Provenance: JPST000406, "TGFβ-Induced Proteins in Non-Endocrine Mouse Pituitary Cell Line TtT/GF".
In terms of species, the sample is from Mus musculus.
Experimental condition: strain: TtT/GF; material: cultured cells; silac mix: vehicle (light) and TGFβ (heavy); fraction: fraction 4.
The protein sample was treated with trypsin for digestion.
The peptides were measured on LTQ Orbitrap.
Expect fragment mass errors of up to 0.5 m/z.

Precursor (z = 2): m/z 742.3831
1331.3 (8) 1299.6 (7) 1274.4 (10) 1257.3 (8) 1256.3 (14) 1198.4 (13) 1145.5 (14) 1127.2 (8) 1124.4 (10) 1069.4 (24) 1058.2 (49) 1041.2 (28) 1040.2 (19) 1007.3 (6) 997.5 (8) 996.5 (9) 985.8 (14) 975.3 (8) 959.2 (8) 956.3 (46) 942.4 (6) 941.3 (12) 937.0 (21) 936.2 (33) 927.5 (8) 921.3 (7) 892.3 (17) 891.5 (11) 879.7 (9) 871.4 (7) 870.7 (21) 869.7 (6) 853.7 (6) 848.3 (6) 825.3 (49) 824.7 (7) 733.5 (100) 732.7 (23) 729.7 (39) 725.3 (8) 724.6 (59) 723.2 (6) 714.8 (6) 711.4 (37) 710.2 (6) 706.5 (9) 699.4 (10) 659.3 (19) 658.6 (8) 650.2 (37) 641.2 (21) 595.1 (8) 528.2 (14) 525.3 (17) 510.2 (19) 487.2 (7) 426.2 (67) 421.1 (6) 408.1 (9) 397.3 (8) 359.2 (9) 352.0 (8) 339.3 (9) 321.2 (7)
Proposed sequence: ALTELMNWVSEGK[Label:13C(6)] [firm, 99%]
Mods: a heavy SILAC label on K13; Precursor error: +2.2 ppm; Backbone bonds with an ion: 10 of 12; Protein: Prostaglandin reductase 1 (Ptgr1, Q91YR9); Position in protein: 283-295; Species: Mus musculus; Precursor neutral mass: 1482.752 Da
Assignments: 339.3 y3 +EGK[Label:13C(6)]; 426.2 y4 +S; 525.3 y5 +V; 711.4 y6 +W; 825.3 y7 +N; 956.3 y8 +M; 1069.4 y9 +L; 1198.4 y10 +E; 1299.6 y11 +T; 650.2 y11^2; 528.2 b5; 659.3 b6 +M; 959.2 b8 +NW; 1058.2 b9 +V; 1145.5 b10 +S; 1274.4 b11 +E; 321.2 y3-H2O; 408.1 y4-H2O; 510.2 b5-H2O; 941.3 b8-H2O; 641.2 b6-H2O or y11-H2O^2; 733.5 parent-H2O^2